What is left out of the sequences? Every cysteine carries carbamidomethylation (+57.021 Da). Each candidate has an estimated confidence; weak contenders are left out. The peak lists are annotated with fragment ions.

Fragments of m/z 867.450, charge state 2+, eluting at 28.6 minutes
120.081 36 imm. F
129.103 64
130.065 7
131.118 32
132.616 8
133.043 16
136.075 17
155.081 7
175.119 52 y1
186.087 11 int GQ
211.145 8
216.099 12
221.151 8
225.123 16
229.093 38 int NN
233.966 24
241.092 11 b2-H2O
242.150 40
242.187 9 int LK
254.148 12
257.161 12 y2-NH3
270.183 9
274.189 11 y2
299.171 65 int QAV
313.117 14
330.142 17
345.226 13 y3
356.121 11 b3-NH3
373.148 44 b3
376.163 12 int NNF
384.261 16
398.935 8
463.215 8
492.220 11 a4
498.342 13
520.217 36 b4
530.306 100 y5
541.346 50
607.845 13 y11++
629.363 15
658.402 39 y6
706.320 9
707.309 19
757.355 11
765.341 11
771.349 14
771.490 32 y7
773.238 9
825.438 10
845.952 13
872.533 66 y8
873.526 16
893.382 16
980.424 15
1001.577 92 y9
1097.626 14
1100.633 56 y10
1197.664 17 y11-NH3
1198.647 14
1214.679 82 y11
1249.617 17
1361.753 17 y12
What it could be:
- (carb)-TNNFNVETLKGQAVR [99%]
Modifications: carbamylation on the N-terminus
Elemental formula: C73H120N24O25
Explained intensity: 59%
Bond coverage: 11 of 14
Observed mass: 1732.885 Da
Order not fixed by the main ion series: T1-N3, G11-Q12

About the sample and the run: The sample was sourced from Homo sapiens. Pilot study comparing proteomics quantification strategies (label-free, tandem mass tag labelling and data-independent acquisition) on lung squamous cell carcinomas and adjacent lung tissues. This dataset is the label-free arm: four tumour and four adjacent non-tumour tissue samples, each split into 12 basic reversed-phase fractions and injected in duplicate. Recorded for this sample: material: lung tissue; clinical group: lung squamous cell carcinoma tumor; method: label-free LC-MS/MS, Q Exactive, basic reversed-phase fractionation; fraction: bRPLC fraction 07. The proteins were cleaved with trypsin. Peptides were fragmented with HCD.